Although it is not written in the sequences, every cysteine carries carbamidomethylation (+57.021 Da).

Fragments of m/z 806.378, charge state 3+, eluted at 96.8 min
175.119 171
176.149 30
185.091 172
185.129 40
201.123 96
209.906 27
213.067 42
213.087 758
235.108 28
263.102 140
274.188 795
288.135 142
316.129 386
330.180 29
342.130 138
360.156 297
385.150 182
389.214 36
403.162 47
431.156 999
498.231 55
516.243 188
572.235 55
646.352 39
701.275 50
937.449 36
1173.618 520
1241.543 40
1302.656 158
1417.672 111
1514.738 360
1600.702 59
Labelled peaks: y1 = 175.12, y2 = 274.19, y3 = 389.21, y5 = 646.35, y10 = 1173.62, y11 = 1302.66, y12 = 1417.67, y13 = 1514.74, y16++ = 937.45, b3 = 316.13, b4 = 431.16, a3 = 288.14, a4 = 403.16, PD-CO internal = 185.09, SL internal = 201.12, PD internal = 213.09, FD-CO internal = 235.11, FD internal = 263.10, PDE internal = 342.13, PDF internal = 360.16, PDFPD internal = 572.24, PDFPDE internal = 701.28
Proposed peptide: [-17.0265]-QGFDIPDFPDEPTSLEEKDVR
Match confidence: confident, 99%
Chemical formula: C107H157N25O39 | Calculated mass: 2416.1071 Da | Share of listed intensity explained: 89% | Bonds covered: 11 of 20 | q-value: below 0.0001 | Order not fixed by the main ion series: Q1-F3, P6-F8, P12-E16, E17-K18

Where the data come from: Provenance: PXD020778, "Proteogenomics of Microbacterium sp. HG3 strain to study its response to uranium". Sample origin: Microbacterium sp. Sample conditions: strain: HG3. Enzyme used for proteolysis: trypsin. These spectra were measured on Q Exactive HF.